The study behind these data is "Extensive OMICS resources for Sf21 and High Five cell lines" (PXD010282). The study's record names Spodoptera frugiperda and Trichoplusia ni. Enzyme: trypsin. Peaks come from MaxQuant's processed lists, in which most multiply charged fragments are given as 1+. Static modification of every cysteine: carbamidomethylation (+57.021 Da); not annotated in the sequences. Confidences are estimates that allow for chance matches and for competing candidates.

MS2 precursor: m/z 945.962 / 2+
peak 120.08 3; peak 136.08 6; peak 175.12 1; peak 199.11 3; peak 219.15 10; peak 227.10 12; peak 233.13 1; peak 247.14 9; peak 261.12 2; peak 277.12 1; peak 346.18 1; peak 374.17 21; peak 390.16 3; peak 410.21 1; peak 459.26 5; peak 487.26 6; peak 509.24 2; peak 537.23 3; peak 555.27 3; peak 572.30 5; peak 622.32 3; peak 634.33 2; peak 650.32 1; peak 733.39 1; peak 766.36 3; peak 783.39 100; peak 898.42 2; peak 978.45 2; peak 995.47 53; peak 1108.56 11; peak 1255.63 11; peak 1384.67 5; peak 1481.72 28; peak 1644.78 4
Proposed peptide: FVYPEFLPDPNPNWR
Estimated probability: 99%
Elemental formula: C92H123N21O23; Calculated monoisotopic mass: 1889.9101 Da; Backbone bonds with an ion: 9 of 14; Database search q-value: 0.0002; Protein: Large ribosomal subunit protein bL19m (LOC113499341, A0A7E5W518); Precursor neutral mass: 1889.909 Da; Order not fixed by the main ion series: F1-V2, F6-L7, P10-N11, P12-W14
Annotated peaks:
- y6, 783.39
- y8, 995.47
- y12, 1481.72
- int PEF, 374.17
- int PE, 227.10
- y10, 1255.63
- a2, 219.15
- b2, 247.14
- imm. Y, 136.08
- int PEFL, 487.26
- y4, 572.30
- y11, 1384.67
- y13, 1644.78
- imm. F, 120.08
- y6-NH3, 766.36
- int PE-CO, 199.11
- int YPEF, 537.23
- int YPE, 390.16
- y4-NH3, 555.27
- y8-NH3, 978.45
- int YP, 261.12
- y7, 898.42
- y1, 175.12
- b3, 410.21
- int YP-CO, 233.13
- int EF, 277.12